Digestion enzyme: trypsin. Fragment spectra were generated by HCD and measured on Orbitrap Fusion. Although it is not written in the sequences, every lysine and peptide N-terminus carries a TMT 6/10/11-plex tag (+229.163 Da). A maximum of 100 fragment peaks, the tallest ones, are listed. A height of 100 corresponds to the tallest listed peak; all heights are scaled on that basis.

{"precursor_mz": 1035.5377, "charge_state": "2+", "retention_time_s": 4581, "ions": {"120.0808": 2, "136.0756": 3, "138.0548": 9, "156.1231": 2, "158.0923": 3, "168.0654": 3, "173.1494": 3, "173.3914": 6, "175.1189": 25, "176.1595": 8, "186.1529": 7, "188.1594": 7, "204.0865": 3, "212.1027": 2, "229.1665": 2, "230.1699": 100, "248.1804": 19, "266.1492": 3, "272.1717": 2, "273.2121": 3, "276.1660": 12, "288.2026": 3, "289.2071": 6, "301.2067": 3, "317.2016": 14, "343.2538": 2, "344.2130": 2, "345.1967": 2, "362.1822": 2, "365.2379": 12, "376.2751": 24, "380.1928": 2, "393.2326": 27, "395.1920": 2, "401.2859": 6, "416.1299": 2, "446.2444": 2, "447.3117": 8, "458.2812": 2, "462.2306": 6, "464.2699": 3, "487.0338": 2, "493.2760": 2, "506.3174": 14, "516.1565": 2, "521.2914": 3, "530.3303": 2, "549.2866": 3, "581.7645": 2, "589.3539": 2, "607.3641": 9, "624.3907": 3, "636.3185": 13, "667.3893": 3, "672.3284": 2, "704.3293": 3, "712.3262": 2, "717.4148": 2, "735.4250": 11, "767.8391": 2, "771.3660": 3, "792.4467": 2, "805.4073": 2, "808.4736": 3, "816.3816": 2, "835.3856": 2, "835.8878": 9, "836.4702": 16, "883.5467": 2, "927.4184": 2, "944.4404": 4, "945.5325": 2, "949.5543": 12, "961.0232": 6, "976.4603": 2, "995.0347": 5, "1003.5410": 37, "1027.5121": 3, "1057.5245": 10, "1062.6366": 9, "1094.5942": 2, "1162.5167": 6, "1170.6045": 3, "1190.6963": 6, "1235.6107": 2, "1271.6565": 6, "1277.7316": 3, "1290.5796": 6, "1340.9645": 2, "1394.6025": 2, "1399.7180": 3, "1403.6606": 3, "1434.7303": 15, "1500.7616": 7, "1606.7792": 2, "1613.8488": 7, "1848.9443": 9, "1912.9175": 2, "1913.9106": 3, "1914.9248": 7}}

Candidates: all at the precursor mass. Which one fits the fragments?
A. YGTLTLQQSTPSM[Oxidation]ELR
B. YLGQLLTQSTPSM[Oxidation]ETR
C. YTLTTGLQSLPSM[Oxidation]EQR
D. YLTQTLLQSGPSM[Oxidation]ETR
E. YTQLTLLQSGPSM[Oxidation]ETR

Option D, YLTQTLLQSGPSM[Oxidation]ETR.

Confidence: 0.99
Identified fragments:
* 175.12 = y1
* 276.17 = y2
* 393.23 = b1
* 506.32 = b2
* 607.36 = b3
* 735.43 = b4
* 836.47 = b5
* 949.55 = b6
* 1062.64 = b7
* 1190.70 = b8
* 1277.73 = b9
* 158.09 = y1-NH3
* 672.33 = y6-CH4SO
* 816.38 = y8-CH4SO
* 944.44 = y9-CH4SO
* 1057.52 = y10-CH4SO
* 1170.60 = y11-CH4SO
* 1271.66 = y12-CH4SO
* 1399.72 = y13-CH4SO
* 1500.76 = y14-CH4SO
* 1613.85 = y15-CH4SO
* 589.35 = b3-H2O
* 717.41 = b4-H2O
* 365.24 = a1
* 808.47 = a5
* 1003.54 = parent-CH4SO^2
* 136.08 = imm(Y)
* 230.17 = intact tag